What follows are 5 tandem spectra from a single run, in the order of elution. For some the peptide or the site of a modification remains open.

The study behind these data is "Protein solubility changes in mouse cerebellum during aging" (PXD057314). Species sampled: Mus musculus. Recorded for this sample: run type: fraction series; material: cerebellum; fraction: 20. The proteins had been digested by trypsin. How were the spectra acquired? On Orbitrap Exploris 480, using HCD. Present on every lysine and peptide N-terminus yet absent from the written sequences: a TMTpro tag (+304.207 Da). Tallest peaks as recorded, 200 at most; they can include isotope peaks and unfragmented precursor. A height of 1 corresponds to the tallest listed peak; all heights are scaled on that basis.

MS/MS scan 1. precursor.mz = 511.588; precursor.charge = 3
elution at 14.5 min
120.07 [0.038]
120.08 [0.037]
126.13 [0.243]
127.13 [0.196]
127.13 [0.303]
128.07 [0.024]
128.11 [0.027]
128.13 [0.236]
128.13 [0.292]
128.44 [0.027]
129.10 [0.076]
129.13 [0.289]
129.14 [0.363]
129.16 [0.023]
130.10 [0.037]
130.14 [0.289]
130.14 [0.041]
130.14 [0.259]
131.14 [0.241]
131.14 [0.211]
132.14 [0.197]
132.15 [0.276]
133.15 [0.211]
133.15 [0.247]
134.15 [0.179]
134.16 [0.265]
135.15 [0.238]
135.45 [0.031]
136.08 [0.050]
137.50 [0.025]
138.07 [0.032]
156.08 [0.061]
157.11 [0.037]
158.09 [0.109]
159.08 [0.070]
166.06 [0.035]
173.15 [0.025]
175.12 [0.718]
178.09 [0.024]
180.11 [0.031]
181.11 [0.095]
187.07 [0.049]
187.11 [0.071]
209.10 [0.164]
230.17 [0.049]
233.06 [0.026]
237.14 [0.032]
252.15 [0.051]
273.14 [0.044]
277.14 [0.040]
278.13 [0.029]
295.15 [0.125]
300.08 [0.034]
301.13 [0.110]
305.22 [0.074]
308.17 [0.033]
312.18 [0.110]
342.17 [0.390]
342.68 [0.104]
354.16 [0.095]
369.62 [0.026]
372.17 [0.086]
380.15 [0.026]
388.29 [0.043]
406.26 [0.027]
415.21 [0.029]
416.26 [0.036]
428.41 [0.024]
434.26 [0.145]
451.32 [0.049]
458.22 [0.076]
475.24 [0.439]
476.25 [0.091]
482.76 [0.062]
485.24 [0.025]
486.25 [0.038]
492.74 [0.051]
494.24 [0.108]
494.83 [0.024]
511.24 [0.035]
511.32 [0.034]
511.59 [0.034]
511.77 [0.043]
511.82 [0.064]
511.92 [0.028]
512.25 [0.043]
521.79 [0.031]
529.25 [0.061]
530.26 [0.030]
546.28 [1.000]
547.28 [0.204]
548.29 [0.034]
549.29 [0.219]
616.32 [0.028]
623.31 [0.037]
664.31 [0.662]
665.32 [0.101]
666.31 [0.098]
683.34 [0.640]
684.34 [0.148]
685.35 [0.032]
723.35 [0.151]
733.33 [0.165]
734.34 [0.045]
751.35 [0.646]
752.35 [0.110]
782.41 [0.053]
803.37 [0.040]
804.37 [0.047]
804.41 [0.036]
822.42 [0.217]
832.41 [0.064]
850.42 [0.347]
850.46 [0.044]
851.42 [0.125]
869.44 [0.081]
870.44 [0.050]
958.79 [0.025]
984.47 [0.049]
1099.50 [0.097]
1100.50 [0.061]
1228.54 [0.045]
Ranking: {"EDDSVHAYHR": "very strong, 99%"}
Mods: only the fixed ones | Calculated mass: 1531.7340 Da
Peak annotations: 175.12 y1, 312.18 y2, 475.24 y3, 546.28 y4, 683.34 y5, 342.17 y5++, 782.41 y6, 869.44 y7, 984.47 y8, 492.74 y8++, 1099.50 y9, 434.26 b1, 549.29 b2, 664.31 b3, 751.35 b4, 850.42 b5, 494.24 b6++, 157.11 y1-H2O, 158.09 y1-NH3, 295.15 y2-NH3, 458.22 y3-NH3, 529.25 y4-NH3, 733.33 b4-H2O, 832.41 b5-H2O, 485.24 b6-H2O++, 406.26 a1, 723.35 a4, 822.42 a5, 511.59 parent+++, 181.11 int HA-CO, 187.11 int SV, 209.10 int HA, 237.14 int VH, 273.14 int YH-CO, 301.13 int YH, 308.17 int VHA, 372.17 int HAY, 136.08 Imm-Y, 305.22 intact tag, 126.13 tag reporter, 127.13 tag reporter, 127.13 tag reporter, 128.13 tag reporter, 128.13 tag reporter, 129.13 tag reporter, 129.14 tag reporter, 130.14 tag reporter, 130.14 tag reporter, 130.14 tag reporter, 131.14 tag reporter, 131.14 tag reporter, 132.14 tag reporter, 132.15 tag reporter, 133.15 tag reporter, 133.15 tag reporter, 134.15 tag reporter, 134.16 tag reporter, 135.15 tag reporter, 342.68 y5++ isotope, 476.25 y3 isotope, 511.92 parent+++ isotope, 530.26 y4-NH3 isotope, 547.28 y4 isotope, 548.29 y4 2nd isotope, 665.32 b3 isotope, 684.34 y5 isotope, 685.35 y5 2nd isotope, 734.34 b4-H2O isotope, 752.35 b4 isotope, 851.42 b5 isotope, 870.44 y7 isotope, 1100.50 y9 isotope

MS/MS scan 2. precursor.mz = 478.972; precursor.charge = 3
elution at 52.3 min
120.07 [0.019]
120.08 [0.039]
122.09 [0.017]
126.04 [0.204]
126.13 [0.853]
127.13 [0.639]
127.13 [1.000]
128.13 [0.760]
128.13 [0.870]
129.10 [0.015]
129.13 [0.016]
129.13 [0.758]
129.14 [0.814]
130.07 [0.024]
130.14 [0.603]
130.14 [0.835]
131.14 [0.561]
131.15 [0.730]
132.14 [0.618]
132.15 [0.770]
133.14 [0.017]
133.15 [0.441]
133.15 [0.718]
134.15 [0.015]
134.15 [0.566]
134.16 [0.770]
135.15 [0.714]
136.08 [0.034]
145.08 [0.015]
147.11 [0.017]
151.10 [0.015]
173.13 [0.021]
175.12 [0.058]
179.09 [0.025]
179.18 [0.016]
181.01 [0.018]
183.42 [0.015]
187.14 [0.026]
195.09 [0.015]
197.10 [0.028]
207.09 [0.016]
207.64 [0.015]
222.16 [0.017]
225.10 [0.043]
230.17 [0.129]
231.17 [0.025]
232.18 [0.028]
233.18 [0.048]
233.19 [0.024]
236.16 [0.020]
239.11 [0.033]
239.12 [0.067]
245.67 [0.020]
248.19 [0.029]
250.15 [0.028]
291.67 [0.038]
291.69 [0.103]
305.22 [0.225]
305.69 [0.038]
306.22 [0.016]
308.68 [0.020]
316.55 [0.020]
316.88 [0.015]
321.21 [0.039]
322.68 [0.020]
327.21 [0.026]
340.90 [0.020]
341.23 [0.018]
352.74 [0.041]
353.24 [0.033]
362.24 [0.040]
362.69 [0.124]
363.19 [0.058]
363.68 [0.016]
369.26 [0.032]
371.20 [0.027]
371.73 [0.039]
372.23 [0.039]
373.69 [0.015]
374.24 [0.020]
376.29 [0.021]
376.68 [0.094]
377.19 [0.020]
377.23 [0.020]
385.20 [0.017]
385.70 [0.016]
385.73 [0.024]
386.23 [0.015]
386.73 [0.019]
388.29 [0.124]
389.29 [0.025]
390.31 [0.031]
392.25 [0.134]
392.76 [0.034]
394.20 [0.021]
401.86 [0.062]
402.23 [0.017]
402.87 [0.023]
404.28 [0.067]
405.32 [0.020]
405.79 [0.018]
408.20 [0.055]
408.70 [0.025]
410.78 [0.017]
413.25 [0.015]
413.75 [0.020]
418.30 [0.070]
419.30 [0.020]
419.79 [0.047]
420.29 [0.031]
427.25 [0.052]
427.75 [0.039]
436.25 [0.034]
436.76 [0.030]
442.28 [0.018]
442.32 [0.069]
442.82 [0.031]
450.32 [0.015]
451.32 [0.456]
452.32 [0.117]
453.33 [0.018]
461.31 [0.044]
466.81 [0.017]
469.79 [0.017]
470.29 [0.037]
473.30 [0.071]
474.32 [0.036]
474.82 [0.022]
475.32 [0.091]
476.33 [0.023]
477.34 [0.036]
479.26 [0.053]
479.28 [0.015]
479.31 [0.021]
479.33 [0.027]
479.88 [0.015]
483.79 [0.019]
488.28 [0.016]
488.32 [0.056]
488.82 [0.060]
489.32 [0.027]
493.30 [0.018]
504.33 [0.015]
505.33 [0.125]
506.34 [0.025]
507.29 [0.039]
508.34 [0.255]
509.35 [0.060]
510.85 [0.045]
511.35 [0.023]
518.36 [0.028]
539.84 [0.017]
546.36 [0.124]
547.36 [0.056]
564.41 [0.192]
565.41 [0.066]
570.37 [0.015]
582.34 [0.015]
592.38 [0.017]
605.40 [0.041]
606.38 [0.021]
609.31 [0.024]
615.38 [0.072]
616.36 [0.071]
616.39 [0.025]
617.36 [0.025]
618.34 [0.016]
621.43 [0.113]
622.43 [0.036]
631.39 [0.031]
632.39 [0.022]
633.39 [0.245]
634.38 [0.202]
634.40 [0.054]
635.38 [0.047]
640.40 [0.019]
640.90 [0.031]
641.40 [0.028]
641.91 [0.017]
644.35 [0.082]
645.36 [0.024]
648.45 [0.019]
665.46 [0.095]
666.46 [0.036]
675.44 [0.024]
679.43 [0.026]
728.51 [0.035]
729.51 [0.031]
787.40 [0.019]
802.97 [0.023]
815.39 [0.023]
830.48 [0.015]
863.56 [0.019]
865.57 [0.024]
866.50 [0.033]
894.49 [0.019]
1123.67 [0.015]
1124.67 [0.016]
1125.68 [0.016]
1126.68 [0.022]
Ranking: {"LGASHTLK": "very strong, 99%"}
Mods: only the fixed ones | Calculated mass: 1433.8851 Da
Peak annotations: 451.32 y1, 564.41 y2, 665.46 y3, 418.30 b1, 475.32 b2, 546.36 b3, 633.39 b4, 385.73 b5++, 436.25 b6++, 392.76 y4-H2O++, 615.38 b4-H2O, 427.25 b6-H2O++, 483.79 b7-H2O++, 390.31 a1, 518.36 a3, 605.40 a4, 305.22 intact tag, 126.13 tag reporter, 127.13 tag reporter, 127.13 tag reporter, 128.13 tag reporter, 128.13 tag reporter, 129.13 tag reporter, 129.13 tag reporter, 129.14 tag reporter, 130.14 tag reporter, 130.14 tag reporter, 131.14 tag reporter, 131.15 tag reporter, 132.14 tag reporter, 132.15 tag reporter, 133.14 tag reporter, 133.15 tag reporter, 133.15 tag reporter, 134.15 tag reporter, 134.15 tag reporter, 134.16 tag reporter, 135.15 tag reporter, 306.22 intact tag isotope, 386.23 b5++ isotope, 419.30 b1 isotope, 427.75 b6-H2O++ isotope, 436.76 b6++ isotope, 452.32 y1 isotope, 453.33 y1 2nd isotope, 476.33 b2 isotope, 547.36 b3 isotope, 565.41 y2 isotope, 616.39 b4-H2O isotope, 634.40 b4 isotope, 666.46 y3 isotope

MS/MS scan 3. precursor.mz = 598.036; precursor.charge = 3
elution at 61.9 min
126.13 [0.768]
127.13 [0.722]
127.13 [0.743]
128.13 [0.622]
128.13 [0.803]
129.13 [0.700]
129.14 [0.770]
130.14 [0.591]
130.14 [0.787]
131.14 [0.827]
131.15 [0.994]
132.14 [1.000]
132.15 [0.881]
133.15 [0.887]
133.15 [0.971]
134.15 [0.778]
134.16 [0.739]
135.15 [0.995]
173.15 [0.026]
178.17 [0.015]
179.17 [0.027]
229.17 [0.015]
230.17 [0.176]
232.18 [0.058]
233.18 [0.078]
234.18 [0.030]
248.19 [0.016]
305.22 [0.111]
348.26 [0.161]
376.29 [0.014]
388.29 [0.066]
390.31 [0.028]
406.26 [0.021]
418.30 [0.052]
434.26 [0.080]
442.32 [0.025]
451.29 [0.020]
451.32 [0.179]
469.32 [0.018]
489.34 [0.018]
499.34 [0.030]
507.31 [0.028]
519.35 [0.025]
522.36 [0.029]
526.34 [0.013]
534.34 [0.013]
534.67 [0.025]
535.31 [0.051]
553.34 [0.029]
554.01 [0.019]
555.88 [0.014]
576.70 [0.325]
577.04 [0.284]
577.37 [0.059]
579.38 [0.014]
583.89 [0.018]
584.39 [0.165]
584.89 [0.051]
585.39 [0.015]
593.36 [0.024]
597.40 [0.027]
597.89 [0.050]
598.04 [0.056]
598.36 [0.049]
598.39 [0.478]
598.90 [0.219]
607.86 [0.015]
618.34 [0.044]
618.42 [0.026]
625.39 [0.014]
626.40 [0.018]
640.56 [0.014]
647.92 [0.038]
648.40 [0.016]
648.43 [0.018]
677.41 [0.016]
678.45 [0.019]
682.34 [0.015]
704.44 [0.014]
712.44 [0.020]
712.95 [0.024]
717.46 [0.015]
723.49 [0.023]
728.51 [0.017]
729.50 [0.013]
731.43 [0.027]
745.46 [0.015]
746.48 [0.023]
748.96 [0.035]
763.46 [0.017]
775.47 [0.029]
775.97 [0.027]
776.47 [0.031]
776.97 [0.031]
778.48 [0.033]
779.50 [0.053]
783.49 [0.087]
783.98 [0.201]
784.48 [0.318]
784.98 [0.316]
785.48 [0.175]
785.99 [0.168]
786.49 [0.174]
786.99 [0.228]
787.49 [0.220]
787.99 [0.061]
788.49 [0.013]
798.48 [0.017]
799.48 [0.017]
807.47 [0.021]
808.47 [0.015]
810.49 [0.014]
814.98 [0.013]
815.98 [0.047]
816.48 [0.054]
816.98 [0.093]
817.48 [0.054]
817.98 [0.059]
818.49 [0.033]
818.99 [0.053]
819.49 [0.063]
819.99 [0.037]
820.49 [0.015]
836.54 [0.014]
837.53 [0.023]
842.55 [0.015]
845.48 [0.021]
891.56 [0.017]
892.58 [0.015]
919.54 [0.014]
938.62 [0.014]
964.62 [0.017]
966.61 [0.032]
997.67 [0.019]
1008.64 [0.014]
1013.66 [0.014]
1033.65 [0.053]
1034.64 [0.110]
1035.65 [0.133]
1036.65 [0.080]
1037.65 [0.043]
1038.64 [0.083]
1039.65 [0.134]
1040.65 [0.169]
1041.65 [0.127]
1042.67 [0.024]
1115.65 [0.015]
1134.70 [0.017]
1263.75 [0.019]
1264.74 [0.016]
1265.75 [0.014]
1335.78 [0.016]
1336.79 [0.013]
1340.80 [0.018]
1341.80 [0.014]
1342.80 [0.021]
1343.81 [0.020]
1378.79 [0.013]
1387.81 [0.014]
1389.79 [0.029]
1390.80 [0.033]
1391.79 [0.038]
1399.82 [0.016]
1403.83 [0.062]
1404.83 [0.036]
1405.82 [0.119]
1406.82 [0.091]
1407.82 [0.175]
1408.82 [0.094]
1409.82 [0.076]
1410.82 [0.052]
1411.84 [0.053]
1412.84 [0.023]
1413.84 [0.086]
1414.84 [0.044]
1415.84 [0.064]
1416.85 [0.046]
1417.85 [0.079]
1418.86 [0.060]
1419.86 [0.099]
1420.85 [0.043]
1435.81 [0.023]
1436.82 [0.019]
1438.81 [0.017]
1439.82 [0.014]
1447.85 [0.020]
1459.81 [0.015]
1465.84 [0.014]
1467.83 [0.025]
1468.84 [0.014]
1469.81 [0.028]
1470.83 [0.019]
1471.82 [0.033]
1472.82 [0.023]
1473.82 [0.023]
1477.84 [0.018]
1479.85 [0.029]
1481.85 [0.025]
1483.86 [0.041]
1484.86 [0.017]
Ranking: {"ETM[Oxidation]LNKK": "strong, 90%"}
Mods: oxidation on M3 | Calculated mass: 1791.0746 Da
Peak annotations: 451.32 y1, 442.32 y2++, 997.67 y3, 499.34 y3++, 555.88 y4++, 434.26 b1, 535.31 b2, 682.34 b3, 618.34 b3-CH4SO, 731.43 b4-CH4SO, 845.48 b5-CH4SO, 406.26 a1, 507.31 a2, 576.70 parent-CH4SO+++, 598.04 parent+++, 305.22 intact tag, 126.13 tag reporter, 127.13 tag reporter, 127.13 tag reporter, 128.13 tag reporter, 128.13 tag reporter, 129.13 tag reporter, 129.14 tag reporter, 130.14 tag reporter, 130.14 tag reporter, 131.14 tag reporter, 131.15 tag reporter, 132.14 tag reporter, 132.15 tag reporter, 133.15 tag reporter, 133.15 tag reporter, 134.15 tag reporter, 134.16 tag reporter, 135.15 tag reporter, 577.04 parent-CH4SO+++ isotope, 577.37 parent-CH4SO+++ 2nd isotope

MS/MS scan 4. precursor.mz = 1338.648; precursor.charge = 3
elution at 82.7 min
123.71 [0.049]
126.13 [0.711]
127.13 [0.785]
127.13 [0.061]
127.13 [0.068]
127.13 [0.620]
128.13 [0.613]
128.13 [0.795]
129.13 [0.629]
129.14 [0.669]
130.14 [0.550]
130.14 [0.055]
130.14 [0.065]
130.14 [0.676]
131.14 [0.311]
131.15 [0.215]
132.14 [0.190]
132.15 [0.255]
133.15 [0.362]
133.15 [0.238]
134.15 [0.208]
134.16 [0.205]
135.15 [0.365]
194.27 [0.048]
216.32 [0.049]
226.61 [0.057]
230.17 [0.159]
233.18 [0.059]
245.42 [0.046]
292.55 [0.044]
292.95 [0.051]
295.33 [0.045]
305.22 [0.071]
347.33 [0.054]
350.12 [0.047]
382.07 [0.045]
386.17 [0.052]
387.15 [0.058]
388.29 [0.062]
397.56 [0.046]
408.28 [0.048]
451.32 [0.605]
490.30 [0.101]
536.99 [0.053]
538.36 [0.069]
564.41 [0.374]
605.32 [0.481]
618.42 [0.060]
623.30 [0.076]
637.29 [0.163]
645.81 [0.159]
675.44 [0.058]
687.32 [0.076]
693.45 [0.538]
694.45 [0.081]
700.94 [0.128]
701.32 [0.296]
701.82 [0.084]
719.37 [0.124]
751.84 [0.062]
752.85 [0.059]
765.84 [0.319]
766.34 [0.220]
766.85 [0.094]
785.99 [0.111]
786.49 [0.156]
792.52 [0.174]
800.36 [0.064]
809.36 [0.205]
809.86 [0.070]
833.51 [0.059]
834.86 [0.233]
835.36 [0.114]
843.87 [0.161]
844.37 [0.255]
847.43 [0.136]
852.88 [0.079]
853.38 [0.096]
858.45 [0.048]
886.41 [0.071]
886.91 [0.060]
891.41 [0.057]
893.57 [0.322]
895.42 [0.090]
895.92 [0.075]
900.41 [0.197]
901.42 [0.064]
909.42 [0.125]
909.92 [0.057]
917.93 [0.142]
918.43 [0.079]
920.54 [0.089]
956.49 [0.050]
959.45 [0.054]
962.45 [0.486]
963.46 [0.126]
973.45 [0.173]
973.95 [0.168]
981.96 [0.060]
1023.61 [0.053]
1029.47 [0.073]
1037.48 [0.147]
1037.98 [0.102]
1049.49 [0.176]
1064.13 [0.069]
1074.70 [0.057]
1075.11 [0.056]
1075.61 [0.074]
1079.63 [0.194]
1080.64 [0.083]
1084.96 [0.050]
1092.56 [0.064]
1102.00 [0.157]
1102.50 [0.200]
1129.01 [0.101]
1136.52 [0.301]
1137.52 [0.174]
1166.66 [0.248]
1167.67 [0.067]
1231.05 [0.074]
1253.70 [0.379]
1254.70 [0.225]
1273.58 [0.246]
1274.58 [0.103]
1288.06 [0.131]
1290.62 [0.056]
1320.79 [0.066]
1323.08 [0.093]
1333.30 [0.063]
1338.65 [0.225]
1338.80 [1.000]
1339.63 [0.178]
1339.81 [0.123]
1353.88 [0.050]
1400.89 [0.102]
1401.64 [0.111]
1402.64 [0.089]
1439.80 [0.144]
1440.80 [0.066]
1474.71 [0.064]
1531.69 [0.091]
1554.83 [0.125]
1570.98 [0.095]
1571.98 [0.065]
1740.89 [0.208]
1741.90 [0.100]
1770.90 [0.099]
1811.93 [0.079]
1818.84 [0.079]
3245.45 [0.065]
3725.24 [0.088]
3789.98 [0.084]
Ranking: {"GQDNQDSSHQESSLQQEAGEDSVSSGETVELK": "very strong, 99%"}
Mods: only the fixed ones | Calculated mass: 4012.8867 Da
Peak annotations: 451.32 y1, 564.41 y2, 693.45 y3, 792.52 y4, 893.57 y5, 1079.63 y7, 1166.66 y8, 1253.70 y9, 1439.80 y11, 1554.83 y12, 1740.89 y14, 1811.93 y15, 490.30 b2, 605.32 b3, 719.37 b4, 847.43 b5, 962.45 b6, 1049.49 b7, 1136.52 b8, 1273.58 b9, 637.29 b9++, 1401.64 b10, 701.32 b10++, 765.84 b11++, 809.36 b12++, 852.88 b13++, 909.42 b14++, 973.45 b15++, 1037.48 b16++, 1102.00 b17++, 1288.06 b21++, 675.44 y3-H2O, 1474.71 y25-NH3++, 800.36 b12-H2O++, 843.87 b13-H2O++, 844.37 b13-NH3++, 900.41 b14-H2O++, 1129.01 b18-NH3++, 1323.08 b22-NH3++, 1338.65 parent+++, 386.17 int QQE, 387.15 int EAGE, 305.22 intact tag, 126.13 tag reporter, 127.13 tag reporter, 127.13 tag reporter, 127.13 tag reporter, 127.13 tag reporter, 128.13 tag reporter, 128.13 tag reporter, 129.13 tag reporter, 129.14 tag reporter, 130.14 tag reporter, 130.14 tag reporter, 130.14 tag reporter, 130.14 tag reporter, 131.14 tag reporter, 131.15 tag reporter, 132.14 tag reporter, 132.15 tag reporter, 133.15 tag reporter, 133.15 tag reporter, 134.15 tag reporter, 134.16 tag reporter, 135.15 tag reporter, 694.45 y3 isotope, 701.82 b10++ isotope, 766.34 b11++ isotope, 766.85 b11++ 2nd isotope, 809.86 b12++ isotope, 853.38 b13++ isotope, 909.92 b14++ isotope, 963.46 b6 isotope, 973.95 b15++ isotope, 1037.98 b16++ isotope, 1080.64 y7 isotope, 1102.50 b17++ isotope, 1137.52 b8 isotope, 1167.67 y8 isotope, 1254.70 y9 isotope, 1274.58 b9 isotope, 1402.64 b10 isotope, 1440.80 y11 isotope, 1741.90 y14 isotope

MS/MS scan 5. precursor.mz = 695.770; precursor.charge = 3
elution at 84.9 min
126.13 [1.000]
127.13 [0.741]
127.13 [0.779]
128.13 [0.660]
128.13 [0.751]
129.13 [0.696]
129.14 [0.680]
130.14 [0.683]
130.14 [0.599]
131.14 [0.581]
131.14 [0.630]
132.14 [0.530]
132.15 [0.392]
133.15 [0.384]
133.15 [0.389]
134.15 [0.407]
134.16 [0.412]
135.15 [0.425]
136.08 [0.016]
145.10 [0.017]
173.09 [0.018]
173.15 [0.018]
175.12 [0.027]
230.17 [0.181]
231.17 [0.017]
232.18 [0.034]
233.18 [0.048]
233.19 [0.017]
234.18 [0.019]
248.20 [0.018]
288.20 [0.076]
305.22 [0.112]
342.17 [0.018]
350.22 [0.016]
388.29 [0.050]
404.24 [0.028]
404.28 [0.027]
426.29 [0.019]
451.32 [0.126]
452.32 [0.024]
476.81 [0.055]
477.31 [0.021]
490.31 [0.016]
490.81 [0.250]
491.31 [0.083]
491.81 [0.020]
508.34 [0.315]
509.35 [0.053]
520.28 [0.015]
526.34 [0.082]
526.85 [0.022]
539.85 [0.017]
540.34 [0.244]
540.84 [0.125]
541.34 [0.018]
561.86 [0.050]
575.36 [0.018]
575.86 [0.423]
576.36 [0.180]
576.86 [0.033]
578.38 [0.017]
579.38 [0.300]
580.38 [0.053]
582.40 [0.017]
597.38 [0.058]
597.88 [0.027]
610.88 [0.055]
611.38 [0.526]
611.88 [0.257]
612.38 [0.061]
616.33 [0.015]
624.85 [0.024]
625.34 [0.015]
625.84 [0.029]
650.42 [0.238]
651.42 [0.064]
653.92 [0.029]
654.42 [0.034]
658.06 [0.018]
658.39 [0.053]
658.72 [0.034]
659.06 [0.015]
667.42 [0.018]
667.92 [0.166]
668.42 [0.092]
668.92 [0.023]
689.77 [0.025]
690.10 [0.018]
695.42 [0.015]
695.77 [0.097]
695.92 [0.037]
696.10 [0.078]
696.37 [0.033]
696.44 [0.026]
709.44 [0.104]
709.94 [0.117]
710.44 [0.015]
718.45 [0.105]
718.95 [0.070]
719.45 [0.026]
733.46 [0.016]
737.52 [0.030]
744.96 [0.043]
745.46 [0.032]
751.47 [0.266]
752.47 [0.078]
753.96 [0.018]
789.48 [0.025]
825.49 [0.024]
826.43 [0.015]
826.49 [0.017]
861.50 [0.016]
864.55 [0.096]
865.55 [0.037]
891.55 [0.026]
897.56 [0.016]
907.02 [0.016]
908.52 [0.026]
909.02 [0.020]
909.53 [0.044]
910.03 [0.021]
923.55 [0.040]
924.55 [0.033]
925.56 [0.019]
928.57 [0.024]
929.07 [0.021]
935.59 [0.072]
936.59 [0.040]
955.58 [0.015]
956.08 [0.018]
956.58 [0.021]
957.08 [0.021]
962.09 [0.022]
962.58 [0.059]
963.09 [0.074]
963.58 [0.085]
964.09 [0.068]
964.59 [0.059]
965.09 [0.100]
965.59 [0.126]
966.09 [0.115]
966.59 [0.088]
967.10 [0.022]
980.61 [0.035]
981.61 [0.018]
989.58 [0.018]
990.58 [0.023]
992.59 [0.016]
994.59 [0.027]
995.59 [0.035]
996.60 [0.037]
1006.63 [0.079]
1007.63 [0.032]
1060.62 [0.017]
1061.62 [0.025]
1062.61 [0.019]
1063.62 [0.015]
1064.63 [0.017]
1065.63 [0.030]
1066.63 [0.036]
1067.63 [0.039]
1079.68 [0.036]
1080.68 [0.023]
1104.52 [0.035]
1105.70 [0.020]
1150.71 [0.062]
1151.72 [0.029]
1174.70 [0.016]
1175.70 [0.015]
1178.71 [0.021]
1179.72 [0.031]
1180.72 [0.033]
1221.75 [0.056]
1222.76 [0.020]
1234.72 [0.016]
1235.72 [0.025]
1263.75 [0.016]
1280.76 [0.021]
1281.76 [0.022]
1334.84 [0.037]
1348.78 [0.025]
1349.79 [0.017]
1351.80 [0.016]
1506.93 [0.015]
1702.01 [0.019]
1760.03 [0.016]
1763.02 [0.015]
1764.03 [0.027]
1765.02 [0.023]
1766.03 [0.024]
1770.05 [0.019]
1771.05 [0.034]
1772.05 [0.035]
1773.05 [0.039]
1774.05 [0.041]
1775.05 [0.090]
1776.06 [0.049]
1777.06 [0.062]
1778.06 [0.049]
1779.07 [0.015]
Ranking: {"AKAEAALATAQK": "moderate, 75%"}
Peak annotations: 451.32 y1, 579.38 y2, 650.42 y3, 751.47 y4, 935.59 y6, 1006.63 y7, 1079.68 b5, 540.34 b5++, 1150.71 b6, 575.86 b6++, 1334.84 b8, 667.92 b8++, 718.45 b9++, 1506.93 b10, 753.96 b10++, 733.46 y4-H2O, 709.44 b9-H2O++, 744.96 b10-H2O++, 689.77 parent-H2O+++, 695.77 parent+++, 305.22 intact tag, 126.13 tag reporter, 127.13 tag reporter, 127.13 tag reporter, 128.13 tag reporter, 128.13 tag reporter, 129.13 tag reporter, 129.14 tag reporter, 130.14 tag reporter, 130.14 tag reporter, 131.14 tag reporter, 131.14 tag reporter, 132.14 tag reporter, 132.15 tag reporter, 133.15 tag reporter, 133.15 tag reporter, 134.15 tag reporter, 134.16 tag reporter, 135.15 tag reporter, 452.32 y1 isotope, 540.84 b5++ isotope, 541.34 b5++ 2nd isotope, 576.36 b6++ isotope, 576.86 b6++ 2nd isotope, 580.38 y2 isotope, 651.42 y3 isotope, 668.42 b8++ isotope, 668.92 b8++ 2nd isotope, 690.10 parent-H2O+++ isotope, 696.10 parent+++ isotope, 696.44 parent+++ 2nd isotope, 709.94 b9-H2O++ isotope, 710.44 b9-H2O++ 2nd isotope, 718.95 b9++ isotope, 719.45 b9++ 2nd isotope, 745.46 b10-H2O++ isotope, 752.47 y4 isotope, 936.59 y6 isotope, 1007.63 y7 isotope, 1080.68 b5 isotope, 1151.72 b6 isotope